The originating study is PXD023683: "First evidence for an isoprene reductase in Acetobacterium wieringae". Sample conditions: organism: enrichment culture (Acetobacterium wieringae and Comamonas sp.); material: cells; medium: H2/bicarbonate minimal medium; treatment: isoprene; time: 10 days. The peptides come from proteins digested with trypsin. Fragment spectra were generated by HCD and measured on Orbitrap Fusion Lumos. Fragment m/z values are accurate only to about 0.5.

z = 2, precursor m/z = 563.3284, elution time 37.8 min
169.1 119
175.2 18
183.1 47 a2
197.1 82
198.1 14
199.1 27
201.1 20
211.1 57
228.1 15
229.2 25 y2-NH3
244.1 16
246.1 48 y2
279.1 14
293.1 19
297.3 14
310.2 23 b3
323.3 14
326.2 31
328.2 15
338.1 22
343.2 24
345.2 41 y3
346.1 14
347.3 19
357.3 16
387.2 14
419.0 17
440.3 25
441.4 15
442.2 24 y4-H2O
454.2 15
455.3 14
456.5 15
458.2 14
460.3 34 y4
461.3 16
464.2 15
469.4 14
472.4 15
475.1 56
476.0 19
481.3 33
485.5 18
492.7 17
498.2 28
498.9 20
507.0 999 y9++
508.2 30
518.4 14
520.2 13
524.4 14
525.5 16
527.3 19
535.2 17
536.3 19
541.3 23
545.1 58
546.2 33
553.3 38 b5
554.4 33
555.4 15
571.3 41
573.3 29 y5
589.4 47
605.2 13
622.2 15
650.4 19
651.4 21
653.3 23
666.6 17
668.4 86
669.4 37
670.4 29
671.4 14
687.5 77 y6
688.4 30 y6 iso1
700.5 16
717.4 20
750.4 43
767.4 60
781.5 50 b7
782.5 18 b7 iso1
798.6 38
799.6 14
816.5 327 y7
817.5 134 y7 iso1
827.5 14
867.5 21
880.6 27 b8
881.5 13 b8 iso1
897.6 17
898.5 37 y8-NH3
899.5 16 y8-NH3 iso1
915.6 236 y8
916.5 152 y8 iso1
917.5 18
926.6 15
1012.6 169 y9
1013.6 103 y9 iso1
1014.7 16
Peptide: IPVENLDVVK
P(correct): 99%
Also possible: n/a
Molecular formula: C51H88N12O16
Calculated monoisotopic mass: 1124.6441 Da
Mass error: -1.7 ppm
Residues whose order the peaks leave open: V9-K10